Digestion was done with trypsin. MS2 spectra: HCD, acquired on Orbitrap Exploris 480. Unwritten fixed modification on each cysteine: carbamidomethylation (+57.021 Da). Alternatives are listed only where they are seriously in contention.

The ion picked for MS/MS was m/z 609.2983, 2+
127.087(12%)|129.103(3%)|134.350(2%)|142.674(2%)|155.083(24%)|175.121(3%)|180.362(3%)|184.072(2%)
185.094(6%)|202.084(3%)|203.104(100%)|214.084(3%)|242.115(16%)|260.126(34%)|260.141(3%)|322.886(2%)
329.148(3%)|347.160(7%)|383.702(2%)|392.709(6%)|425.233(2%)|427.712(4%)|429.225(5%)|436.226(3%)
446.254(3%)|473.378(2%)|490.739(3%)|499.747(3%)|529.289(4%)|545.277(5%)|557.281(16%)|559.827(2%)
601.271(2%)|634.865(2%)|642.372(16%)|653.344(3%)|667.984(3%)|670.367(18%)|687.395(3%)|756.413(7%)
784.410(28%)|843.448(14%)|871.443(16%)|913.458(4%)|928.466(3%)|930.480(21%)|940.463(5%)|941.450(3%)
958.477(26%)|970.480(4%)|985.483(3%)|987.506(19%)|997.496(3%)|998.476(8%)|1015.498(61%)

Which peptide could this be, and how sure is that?
RSAGGQLNSSGPS (prob. 0.99)

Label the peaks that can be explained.
mz,ion
127.09,int. GP-CO
155.08,int. GP
184.07,int. NS-H2O
185.09,y2-H2O
202.08,int. NS
203.10,y2
242.12,y3-H2O
260.13,y3
329.15,y4-H2O
347.16,y4
383.70,b8-H2O²⁺
392.71,b8²⁺
427.71,b9-NH3²⁺
429.23,b5
436.23,b9²⁺
529.29,a6
557.28,b6
642.37,a7
653.34,b7-NH3
670.37,b7
756.41,a8
784.41,b8
843.45,a9
871.44,b9
930.48,a10
940.46,b10-H2O
941.45,b10-NH3
958.48,b10
987.51,a11
997.50,b11-H2O
998.48,b11-NH3
1015.50,b11

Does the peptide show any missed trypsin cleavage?
1 skipped, after R1.

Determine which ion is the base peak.
It is y2 at m/z 203.104: the last 2 residues (PS), charge 1+.

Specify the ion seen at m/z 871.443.
At m/z 871.443: b9, corresponding to the first 9 residues (RSAGGQLNS), charge 1+.

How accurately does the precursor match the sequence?
Compared with the calculated m/z (609.2971), the error amounts to +2.0 ppm.